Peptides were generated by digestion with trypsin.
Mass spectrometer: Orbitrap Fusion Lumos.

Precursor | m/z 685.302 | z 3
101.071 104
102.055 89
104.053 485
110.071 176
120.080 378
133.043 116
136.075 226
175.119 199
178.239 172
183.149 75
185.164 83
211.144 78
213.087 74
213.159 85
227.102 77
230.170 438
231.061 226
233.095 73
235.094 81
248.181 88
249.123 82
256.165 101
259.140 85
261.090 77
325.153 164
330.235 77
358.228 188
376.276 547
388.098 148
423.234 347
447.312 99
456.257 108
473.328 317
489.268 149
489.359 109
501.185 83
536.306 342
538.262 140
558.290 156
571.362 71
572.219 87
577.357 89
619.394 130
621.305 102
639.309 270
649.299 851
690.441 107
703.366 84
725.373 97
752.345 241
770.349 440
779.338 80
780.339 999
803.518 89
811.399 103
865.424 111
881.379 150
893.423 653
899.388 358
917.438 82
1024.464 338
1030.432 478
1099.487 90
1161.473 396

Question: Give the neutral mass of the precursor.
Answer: 2052.884 Da [(m/z − 1.00728) × 3].

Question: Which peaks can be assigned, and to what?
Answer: [(175.119, "y1"), (423.234, "y3"), (538.262, "y4"), (639.309, "y5"), (770.349, "y6"), (899.388, "y7"), (1030.432, "y8"), (1161.473, "y9"), (358.228, "b1"), (489.268, "b2"), (649.299, "b3"), (780.339, "b4"), (893.423, "b5"), (1024.464, "b6"), (259.140, "y2-NH3"), (752.345, "y6-H2O"), (881.379, "y7-H2O"), (330.235, "a1"), (621.305, "a3"), (865.424, "a5"), (233.095, "internal MT"), (249.123, "internal FT"), (261.090, "internal ME"), (101.071, "immonium Q"), (102.055, "immonium E"), (104.053, "immonium M"), (120.080, "immonium F"), (133.043, "immonium C(cam)"), (230.170, "whole tag")]

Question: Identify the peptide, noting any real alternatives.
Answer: [+229.1629]-QMC[+57.0215]MIMMEMTDFTR
Estimated probability: 99%
Lower-ranked matches: n/a

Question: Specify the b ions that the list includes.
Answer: b1, b2, b3, b4, b5 and b6.

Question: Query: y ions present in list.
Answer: y1, y3, y4, y5, y6, y7, y8 and y9.

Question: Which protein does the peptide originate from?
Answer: Catenin alpha 1 (CTNNA1, A0ABI7ZCV9), residues 740 to 753.

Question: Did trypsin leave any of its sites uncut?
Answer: Zero missed sites.